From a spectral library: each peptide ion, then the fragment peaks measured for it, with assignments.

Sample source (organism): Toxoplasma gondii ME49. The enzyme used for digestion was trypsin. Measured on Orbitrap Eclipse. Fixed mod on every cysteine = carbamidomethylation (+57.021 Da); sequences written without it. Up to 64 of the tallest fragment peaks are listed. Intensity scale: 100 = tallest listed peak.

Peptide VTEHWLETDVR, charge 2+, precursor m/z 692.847
274.187 | 100% = y2; 918.469 | 77% = y7; 732.390 | 40% = y6;
110.071 | 27% = immonium H; 528.270 | 27% = y8^2; 619.307 | 22% = y5;
1055.528 | 20% = y8; 467.226 | 20% = b4; 175.119 | 18% = y1;
1111.516 | 17% = b9; 643.312 | 16% = y10^2; 653.306 | 16% = b5;
1184.575 | 15% = y9; 625.310 | 14% = a5; 267.110 | 12% = internal-EH;
439.231 | 11% = a4; 368.156 | 9% = internal-TEH; 583.784 | 9% = y9-H2O^2;
120.081 | 8%; 249.098 | 8% = internal-EH-H2O; 129.102 | 7%;
766.396 | 7% = b6; 324.149 | 7% = internal-HW; 490.259 | 6% = y4;
1093.517 | 6%; 296.150 | 6% = internal-HW-CO; 782.343 | 6%;
183.112 | 6% = b2-H2O; 101.071 | 5%; 173.129 | 5% = a2;
213.087 | 4%; 109.401 | 3%; 118.850 | 3%;
94.955 | 2%
Match confidence: confident

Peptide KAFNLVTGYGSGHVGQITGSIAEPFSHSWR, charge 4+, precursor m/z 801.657
916.443 | 100% = y7; 458.725 | 42% = y7^2; 979.000 | 31% = b20-H2O^2;
1116.520 | 29% = y9; 988.003 | 27% = b20^2; 1045.486 | 21% = y8;
808.914 | 21% = b16^2; 865.454 | 20% = b17^2; 672.321 | 17% = y5;
819.393 | 14% = y6; 666.838 | 13% = b13^2; 944.484 | 12% = b19^2;
514.241 | 10% = y8-H2O^2; 1144.582 | 10% = b23^2; 585.290 | 10% = y4;
129.101 | 9%; 1035.544 | 9% = b21-H2O^2; 1080.058 | 9% = b22^2;
825.441 | 9%; 887.444 | 8% = y16^2+i; 1266.103 | 7% = y24^2;
797.654 | 7% = parent-NH3^4+i; 886.943 | 7% = y16^2; 448.230 | 7% = y3;
653.340 | 6%; 797.398 | 6% = parent-NH3^4; 110.070 | 6% = immonium H;
1027.510 | 6%; 574.333 | 6% = b5; 851.453 | 5%;
1373.650 | 5% = y12; 652.838 | 5%; 673.410 | 5% = b6;
844.742 | 5%; 181.523 | 5%; 1044.543 | 5% = b21^2;
974.507 | 5%; 1195.610 | 5% = b12; 915.986 | 5% = b18^2;
217.133 | 5%; 1229.598 | 5% = y10; 716.371 | 5% = b14^2;
615.312 | 5% = y10^2; 998.507 | 4%; 936.470 | 4% = y17^2;
375.202 | 4% = internal-FNL; 262.118 | 4% = internal-FN; 1284.612 | 4%;
1316.667 | 4%; 1315.633 | 4% = y25^2; 746.378 | 4%;
737.857 | 4% = y13^2; 611.330 | 4%; 1474.699 | 4% = y13;
760.341 | 4%; 544.275 | 4%; 523.246 | 4% = y8^2;
906.971 | 4% = b18-H2O^2; 1475.682 | 4%; 899.419 | 4% = y7-NH3;
877.766 | 4%; 744.878 | 4% = b15^2; 1087.525 | 4%;
754.405 | 3%
Match confidence: confident

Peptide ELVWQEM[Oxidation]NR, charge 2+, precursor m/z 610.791
879.376 | 100% = y6; 693.298 | 65% = y5; 815.378 | 60% = y6-CH4SO;
243.134 | 58% = b2; 215.139 | 57% = a2; 565.240 | 34% = y4;
978.446 | 29% = y7; 159.091 | 28% = immonium W; 914.445 | 22% = y7-CH4SO;
629.300 | 20% = y5-CH4SO; 676.272 | 15% = y5-NH3; 423.166 | 12%;
440.193 | 12% = y6^2; 521.775 | 12%; 225.123 | 11% = b2-H2O;
431.679 | 11% = y6-NH3^2; 501.243 | 11% = y4-CH4SO; 129.102 | 10%;
342.203 | 10% = b3; 197.128 | 9%; 286.155 | 9% = internal-VW;
1042.537 | 9%; 521.274 | 9%; 1041.535 | 9%;
436.198 | 9% = y3; 510.271 | 8% = b4-H2O; 315.145 | 6% = internal-WQ;
170.060 | 6%; 944.481 | 6%; 561.284 | 6%;
977.544 | 5%; 862.345 | 5% = y6-NH3; 298.120 | 5%;
86.096 | 5% = immonium L/I; 296.197 | 5%; 141.102 | 5%;
880.481 | 5%; 175.119 | 5% = y1; 258.160 | 4% = internal-VW-CO;
472.747 | 4%; 169.097 | 4%; 136.075 | 4%;
789.413 | 4%; 127.086 | 4%; 289.162 | 4% = y2;
587.306 | 4%; 187.086 | 4%; 848.435 | 4%;
147.113 | 3%; 226.119 | 3%; 675.289 | 3% = y5-H2O;
489.721 | 3%; 783.431 | 3%; 181.499 | 3%;
372.200 | 3% = y3-CH4SO; 847.433 | 3%; 241.117 | 3%;
249.097 | 3%; 324.189 | 3% = b3-H2O; 411.224 | 3%;
101.071 | 3% = immonium Q; 798.358 | 3%; 312.155 | 3%;
984.518 | 3%
Match confidence: confident

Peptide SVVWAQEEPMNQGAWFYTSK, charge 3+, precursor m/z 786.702
959.465 | 100% = y8; 1158.660 | 85%; 1160.670 | 81%;
300.156 | 73%; 187.108 | 62% = b2; 159.091 | 61% = immonium W;
881.547 | 61%; 831.407 | 55% = y6; 645.327 | 50% = y5;
159.113 | 48% = a2; 713.418 | 44%; 1085.648 | 43%;
1156.693 | 43%; 973.599 | 41%; 335.193 | 40% = y3;
566.367 | 40%; 498.258 | 39% = y4; 1429.653 | 37% = y12;
715.338 | 33% = y12^2; 120.081 | 33% = immonium F; 227.103 | 32% = internal-EP;
972.591 | 31%; 286.177 | 29% = b3; 201.124 | 28%;
471.293 | 28%; 304.132 | 28%; 234.145 | 27% = y2;
1201.573 | 26% = y10; 185.128 | 26%; 1202.560 | 25%;
1087.522 | 24% = y9; 802.494 | 23%; 147.112 | 23% = y1;
1388.786 | 23%; 302.158 | 22%; 343.145 | 22% = internal-PMN;
986.583 | 20%; 902.455 | 20% = y7; 706.825 | 20% = y12-NH3^2;
386.180 | 19% = internal-WAQ; 323.209 | 18%; 181.523 | 18%;
129.102 | 17% = y1-H2O; 1328.767 | 17%; 1070.488 | 17% = y9-NH3;
217.134 | 16%; 387.151 | 16% = internal-QEE; 971.601 | 16%;
1269.779 | 16%; 1030.488 | 16%; 1102.633 | 16%;
387.245 | 16%; 199.107 | 15% = internal-EP-CO; 912.416 | 15% = b8-NH3;
891.381 | 15%; 1157.667 | 15%; 841.429 | 15%;
136.076 | 15% = immonium Y; 322.187 | 15%; 1247.730 | 14%;
201.105 | 14% = internal-PM-CO; 229.100 | 14% = internal-PM; 472.257 | 14% = b4;
1333.596 | 14%
Match confidence: confident

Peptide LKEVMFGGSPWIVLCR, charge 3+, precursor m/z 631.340
905.508 | 100%; 758.440 | 59%; 244.093 | 33%;
547.303 | 26% = y4; 1018.590 | 25%; 660.386 | 22% = y5;
643.413 | 19%; 448.234 | 12% = y3; 846.464 | 12% = y6;
514.372 | 10%; 401.288 | 10%; 175.119 | 9% = y1;
115.050 | 9%; 120.080 | 8% = immonium F; 472.263 | 8% = y7^2;
943.518 | 8% = y7; 357.177 | 7%; 288.203 | 6%;
284.139 | 5%; 949.480 | 5% = b9; 329.182 | 5%;
311.171 | 4%; 243.134 | 4%; 459.223 | 4%;
1232.609 | 4% = b11; 335.150 | 4% = y2; 346.139 | 3%;
216.098 | 3%; 129.102 | 3%; 476.250 | 3%;
233.165 | 3%; 419.175 | 3%; 505.229 | 3%;
256.144 | 3%; 504.246 | 3%; 288.134 | 3%;
391.162 | 3%; 159.091 | 3% = immonium W; 392.144 | 2%;
312.155 | 2%; 215.140 | 2%; 318.123 | 2% = y2-NH3;
931.465 | 2% = b9-H2O; 187.071 | 2%; 115.087 | 2%;
336.141 | 2%; 603.331 | 2%; 300.155 | 2%;
371.176 | 2%; 271.177 | 2%; 130.050 | 2%;
185.165 | 2%; 130.065 | 2%; 261.160 | 2%;
242.186 | 2% = b2; 458.241 | 2%; 104.052 | 1% = immonium M;
602.811 | 1%; 371.229 | 1% = b3; 358.164 | 1%;
862.458 | 1%; 136.075 | 1%; 205.097 | 1%;
622.342 | 1%
Match confidence: fairly confident

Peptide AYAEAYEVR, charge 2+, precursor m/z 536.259
837.409 | 100% = y7; 207.113 | 63% = a2; 136.076 | 41% = immonium Y;
766.373 | 40% = y6; 637.331 | 39% = y5; 235.108 | 31% = b2;
566.294 | 17% = y4; 274.188 | 11% = y2; 120.081 | 10%;
201.087 | 8% = internal-AE; 175.119 | 8% = y1; 795.387 | 8%;
306.145 | 7% = b3; 86.096 | 6%; 249.124 | 5%;
403.230 | 4% = y3; 173.092 | 4% = internal-AE-CO; 272.124 | 4% = internal-AEA;
129.102 | 4%; 748.360 | 4% = y6-H2O; 1000.465 | 3% = y8;
364.150 | 3% = internal-YAE; 147.113 | 3%; 846.428 | 3%;
102.055 | 2% = immonium E; 680.361 | 2%; 924.433 | 2%;
674.312 | 2%; 701.382 | 2%; 435.189 | 2% = b4;
110.071 | 2%; 181.521 | 2%; 84.081 | 2%;
285.135 | 2%; 872.486 | 2%; 407.193 | 2% = a4;
436.231 | 2%; 84.044 | 2% = immonium E-H2O; 512.054 | 2%;
277.119 | 2%; 801.388 | 2%; 588.301 | 2%;
505.735 | 1%; 593.330 | 1%; 917.464 | 1%;
819.389 | 1%; 155.082 | 1%; 101.071 | 1%;
500.292 | 1%; 660.328 | 1%; 564.225 | 1%;
807.374 | 1%; 871.492 | 1%; 500.740 | 1% = y8^2;
518.275 | 1%; 410.202 | 1% = y7-H2O^2; 797.571 | 1%;
201.122 | 1%; 343.161 | 1%; 170.092 | 1%;
345.138 | 1%; 246.182 | 1%
Match confidence: confident